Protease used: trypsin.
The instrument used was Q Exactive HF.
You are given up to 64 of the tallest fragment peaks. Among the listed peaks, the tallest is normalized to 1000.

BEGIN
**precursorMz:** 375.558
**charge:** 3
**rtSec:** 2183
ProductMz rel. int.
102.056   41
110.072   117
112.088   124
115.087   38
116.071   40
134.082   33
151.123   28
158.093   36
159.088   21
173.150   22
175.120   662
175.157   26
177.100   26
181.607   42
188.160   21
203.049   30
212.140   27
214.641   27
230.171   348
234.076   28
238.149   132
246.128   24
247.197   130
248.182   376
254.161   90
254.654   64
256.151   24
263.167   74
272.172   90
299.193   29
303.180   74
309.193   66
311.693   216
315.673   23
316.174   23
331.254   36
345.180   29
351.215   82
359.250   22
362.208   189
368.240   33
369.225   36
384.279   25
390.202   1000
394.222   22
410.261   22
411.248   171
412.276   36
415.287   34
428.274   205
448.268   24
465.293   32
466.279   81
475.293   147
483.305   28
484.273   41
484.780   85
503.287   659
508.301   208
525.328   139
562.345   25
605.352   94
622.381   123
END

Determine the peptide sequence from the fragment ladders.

Neutral precursor mass: 1123.652 Da, from m/z 375.558 at charge 3+.

The y ions, taken from the C-terminus, build up from water plus a proton (19.018):
y1 175.120: +156.102 = R
y3 428.274: +253.154 = a gap consistent with P + R
y4 525.328: +97.054 = P
y5 622.381: +97.053 = P
Step from the last y ion to MH+: 502.28 = a gap consistent with C(+57.02) + L/I, or S + W, after taking off the terminal +229.16

b series (read from the N-terminus; start 1.007, a proton):
b1 390.202: +389.195 = C(+57.02) with the terminal +229.16
b2 503.287: +113.085 = L/I

So far the sequence reads (+229.16)-C(+57.02)LPP{253.154}R, with masses in place of the unread parts. L stands for leucine or isoleucine, which have the same mass.

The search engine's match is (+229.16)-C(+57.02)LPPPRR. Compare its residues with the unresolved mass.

The gap of 253.154 is PR, calculated 253.154.
The peptide's calculated mass is 1123.649 Da.

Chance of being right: 98%
What each peak is: immonium R-NH3 = 112.088, y(1)-NH3 = 158.093, y(1) = 175.120, y(3) 2+ = 214.641, whole tag = 230.171, internal PR = 254.161, y(4)-NH3 2+ = 254.654, y(4) 2+ = 263.167, y(5)-NH3 2+ = 303.180, y(5) 2+ = 311.693, internal PPR = 351.215, a(1) = 362.208, y(6) 2+ = 368.240, b(1) = 390.202, y(3)-H2O = 410.261, y(3)-NH3 = 411.248, y(3) = 428.274, internal PPPR = 448.268, a(2) = 475.293, b(2) = 503.287, y(4)-NH3 = 508.301, y(4) = 525.328, y(5)-NH3 = 605.352, y(5) = 622.381